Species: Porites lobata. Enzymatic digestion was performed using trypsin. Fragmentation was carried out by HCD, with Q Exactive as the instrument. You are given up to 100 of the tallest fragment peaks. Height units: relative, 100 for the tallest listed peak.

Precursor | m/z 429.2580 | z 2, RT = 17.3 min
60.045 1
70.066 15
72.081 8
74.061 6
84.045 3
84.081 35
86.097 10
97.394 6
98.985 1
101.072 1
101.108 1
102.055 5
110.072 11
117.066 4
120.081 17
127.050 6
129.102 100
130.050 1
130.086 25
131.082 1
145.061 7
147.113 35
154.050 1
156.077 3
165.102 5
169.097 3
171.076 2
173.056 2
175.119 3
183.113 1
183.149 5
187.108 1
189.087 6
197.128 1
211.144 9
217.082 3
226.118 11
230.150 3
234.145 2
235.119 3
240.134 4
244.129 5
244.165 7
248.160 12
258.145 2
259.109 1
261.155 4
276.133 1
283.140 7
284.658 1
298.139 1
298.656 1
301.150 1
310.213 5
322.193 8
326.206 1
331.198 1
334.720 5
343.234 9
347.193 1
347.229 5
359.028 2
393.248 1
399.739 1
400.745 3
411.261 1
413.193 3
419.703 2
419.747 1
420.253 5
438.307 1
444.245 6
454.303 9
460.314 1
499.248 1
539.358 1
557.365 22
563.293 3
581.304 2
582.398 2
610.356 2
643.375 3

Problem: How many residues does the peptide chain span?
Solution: A total of 8 residues.

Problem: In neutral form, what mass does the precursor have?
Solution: Neutral mass: 856.501 Da; formula: (m/z − 1.00728) × 2.

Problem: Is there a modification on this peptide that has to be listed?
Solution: No modifications to list.

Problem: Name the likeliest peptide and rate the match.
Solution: GDKPLVTK
Match confidence: 99%

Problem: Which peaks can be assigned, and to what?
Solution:
129.102 → y1-H2O
147.113 → y1
84.081 → K-NH3 immonium
130.086 → y1-NH3
557.365 → y5
70.066 → P immonium
248.160 → y2
86.097 → L/I immonium
343.234 → y6++
72.081 → V immonium
145.061 → a2
283.140 → b3-H2O
74.061 → T immonium
347.229 → y3
310.213 → PLV internal
420.253 → p-H2O++
334.720 → y6-NH3++
230.150 → y2-H2O
400.745 → y7++
610.356 → b6
173.056 → b2
411.261 → PLVT internal
101.108 → K immonium
460.314 → y4
438.307 → KPLV internal
539.358 → y5-H2O
301.150 → b3

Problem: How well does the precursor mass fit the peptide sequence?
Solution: The computed m/z is 429.2582; the error is therefore -0.4 ppm.

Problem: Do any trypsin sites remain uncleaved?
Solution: Zero missed sites.

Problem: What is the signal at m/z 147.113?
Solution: m/z 147.113 = y1; the last residue (K), charge 1+.

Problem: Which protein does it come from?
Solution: peptidylprolyl isomerase (PLOB_00037166, A0ABN8S6R6), residues 20 to 27.